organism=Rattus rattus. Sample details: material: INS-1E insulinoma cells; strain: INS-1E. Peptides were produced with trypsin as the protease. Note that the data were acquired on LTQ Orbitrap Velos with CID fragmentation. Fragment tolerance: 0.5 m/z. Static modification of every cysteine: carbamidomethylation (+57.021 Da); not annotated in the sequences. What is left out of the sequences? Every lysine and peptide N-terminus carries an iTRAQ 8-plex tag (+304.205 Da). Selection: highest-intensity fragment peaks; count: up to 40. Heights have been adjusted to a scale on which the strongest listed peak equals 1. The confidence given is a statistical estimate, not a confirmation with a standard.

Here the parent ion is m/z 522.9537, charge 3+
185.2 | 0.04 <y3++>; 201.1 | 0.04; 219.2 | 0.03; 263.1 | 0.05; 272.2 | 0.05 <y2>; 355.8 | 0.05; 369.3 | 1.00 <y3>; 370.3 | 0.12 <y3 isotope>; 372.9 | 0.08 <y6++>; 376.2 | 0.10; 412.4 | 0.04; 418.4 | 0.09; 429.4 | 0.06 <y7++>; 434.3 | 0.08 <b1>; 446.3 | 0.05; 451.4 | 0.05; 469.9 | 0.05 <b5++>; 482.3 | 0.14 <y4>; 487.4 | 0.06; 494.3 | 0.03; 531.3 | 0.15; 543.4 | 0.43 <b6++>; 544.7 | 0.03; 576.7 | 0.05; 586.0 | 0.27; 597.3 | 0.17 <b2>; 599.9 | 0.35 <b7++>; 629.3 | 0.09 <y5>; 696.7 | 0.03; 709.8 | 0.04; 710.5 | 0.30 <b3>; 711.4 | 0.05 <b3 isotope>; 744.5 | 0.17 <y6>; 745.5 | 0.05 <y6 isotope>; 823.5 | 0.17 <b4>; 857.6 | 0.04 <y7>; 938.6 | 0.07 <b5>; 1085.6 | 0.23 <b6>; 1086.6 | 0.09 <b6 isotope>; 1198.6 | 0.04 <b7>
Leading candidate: EYLLDM(ox)IPPR, probability 0.99
Modified residues: oxidation on M6
Elemental formula: C64[13C]7H115N16[15N]O20S
Explained intensity: 77%
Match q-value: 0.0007
Residues the ladder does not order: P9-R10